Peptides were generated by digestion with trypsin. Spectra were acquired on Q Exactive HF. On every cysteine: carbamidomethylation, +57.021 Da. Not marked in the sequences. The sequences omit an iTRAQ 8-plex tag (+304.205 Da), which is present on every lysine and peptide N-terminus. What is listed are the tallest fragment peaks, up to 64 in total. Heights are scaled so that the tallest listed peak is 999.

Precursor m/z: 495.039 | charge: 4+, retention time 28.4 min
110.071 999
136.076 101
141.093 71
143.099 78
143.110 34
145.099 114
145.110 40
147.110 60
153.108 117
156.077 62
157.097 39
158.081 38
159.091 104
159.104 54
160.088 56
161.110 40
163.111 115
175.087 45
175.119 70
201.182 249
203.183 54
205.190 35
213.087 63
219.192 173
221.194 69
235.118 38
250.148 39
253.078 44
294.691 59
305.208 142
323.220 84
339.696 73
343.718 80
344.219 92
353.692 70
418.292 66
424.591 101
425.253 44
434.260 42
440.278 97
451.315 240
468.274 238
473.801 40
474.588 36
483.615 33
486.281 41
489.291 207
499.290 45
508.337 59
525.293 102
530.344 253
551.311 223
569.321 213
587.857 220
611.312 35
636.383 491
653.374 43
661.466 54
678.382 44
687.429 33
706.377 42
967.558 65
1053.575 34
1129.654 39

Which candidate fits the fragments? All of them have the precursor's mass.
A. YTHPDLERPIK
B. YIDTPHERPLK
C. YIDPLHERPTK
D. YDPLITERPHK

A.

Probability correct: 99%
Peak assignments:
| m/z | ion |
|---|---|
| 451.315 | y1 |
| 473.801 | y5^2+ |
| 530.344 | y6^2+ |
| 587.857 | y7^2+ |
| 636.383 | y8^2+ |
| 424.591 | y8^3+ |
| 468.274 | b1 |
| 569.321 | b2 |
| 706.377 | b3 |
| 353.692 | b3^2+ |
| 551.311 | b2-18 |
| 440.278 | a1 |
| 678.382 | a3 |
| 213.087 | int. PD |
| 235.118 | int. HP |
| 611.312 | int. PDLER |
| 110.071 | imm(H) |
| 136.076 | imm(Y) |